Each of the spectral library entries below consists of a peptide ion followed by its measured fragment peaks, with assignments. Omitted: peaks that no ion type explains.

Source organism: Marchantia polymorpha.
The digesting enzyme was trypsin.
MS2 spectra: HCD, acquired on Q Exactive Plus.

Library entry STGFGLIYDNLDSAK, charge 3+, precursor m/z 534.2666
120.081;157 [immonium F]
129.102;96 [y1-H2O]
130.086;47 [y1-NH3]
136.075;1000 [immonium Y]
147.112;111 [y1]
161.092;112 [a2]
171.076;38 [b2-H2O]
177.101;58 [GF-CO internal]
189.087;111 [b2]
199.180;38 [LI-CO internal]
200.139;48 [y2-H2O]
201.123;38 [y2-NH3]
205.097;54 [GF internal]
218.149;49 [y2]
227.174;34 [LI internal]
228.097;50 [b3-H2O]
228.134;59 [NL internal]
230.076;39 [DN internal]
251.102;52 [YD-CO internal]
262.117;111 [GFG internal]
279.097;101 [YD internal]
305.181;178 [y3]
343.161;38 [DNL internal]
375.201;77 [GFGL internal]
393.139;59 [YDN internal]
420.208;191 [y4]
432.187;104 [b5-H2O]
450.197;47 [b5]
463.215;49 [y8 2+]
545.270;174 [b6-H2O]
563.283;116 [b6]
647.335;281 [y6]
658.353;48 [b7-H2O]
762.359;511 [y7]
908.396;70 [y8-NH3]
925.423;524 [y8]
1038.501;66 [y9]
Posterior probability: 99%